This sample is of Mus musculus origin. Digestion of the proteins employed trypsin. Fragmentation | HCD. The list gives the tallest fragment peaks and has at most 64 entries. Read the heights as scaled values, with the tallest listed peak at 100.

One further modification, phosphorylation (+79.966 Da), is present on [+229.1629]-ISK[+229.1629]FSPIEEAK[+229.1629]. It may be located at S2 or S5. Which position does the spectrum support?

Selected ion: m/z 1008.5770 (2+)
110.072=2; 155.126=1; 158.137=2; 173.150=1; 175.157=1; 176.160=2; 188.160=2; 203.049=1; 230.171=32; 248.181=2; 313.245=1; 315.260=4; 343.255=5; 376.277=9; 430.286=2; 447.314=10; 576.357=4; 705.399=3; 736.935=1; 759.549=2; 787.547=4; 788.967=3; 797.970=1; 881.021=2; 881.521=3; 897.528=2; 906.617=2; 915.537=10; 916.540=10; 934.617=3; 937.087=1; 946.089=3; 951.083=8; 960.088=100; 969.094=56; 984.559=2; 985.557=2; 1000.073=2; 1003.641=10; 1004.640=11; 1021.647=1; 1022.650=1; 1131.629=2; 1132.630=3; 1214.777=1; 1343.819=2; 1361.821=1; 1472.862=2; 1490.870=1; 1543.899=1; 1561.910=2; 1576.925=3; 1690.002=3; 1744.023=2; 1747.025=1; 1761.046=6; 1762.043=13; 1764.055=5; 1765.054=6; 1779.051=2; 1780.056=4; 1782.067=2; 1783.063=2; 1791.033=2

ion(s): b3 at 787.547 and b4 at 934.617 | fits: S5 | does not fit: S2. Position of the modification: S5. Written out: [+229.1629]-ISK[+229.1629]FS[+79.9663]PIEEAK[+229.1629].

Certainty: very high, 99%
Peaks accounted for: intact tag = 230.171, a1 = 315.260, b1 = 343.255, y1 = 376.277, b2 = 430.286, y2 = 447.314, y3 = 576.357, y4 = 705.399, a3 = 759.549, b3 = 787.547, y6-H2O = 897.528, a4 = 906.617, y6 = 915.537, y6 iso1 = 916.540, b4 = 934.617, y7-H3PO4 = 984.559, y7-H3PO4 iso1 = 985.557, b5-H3PO4 = 1003.641, b5-H3PO4 iso1 = 1004.640, y8-H3PO4 = 1131.629, y8-H3PO4 iso1 = 1132.630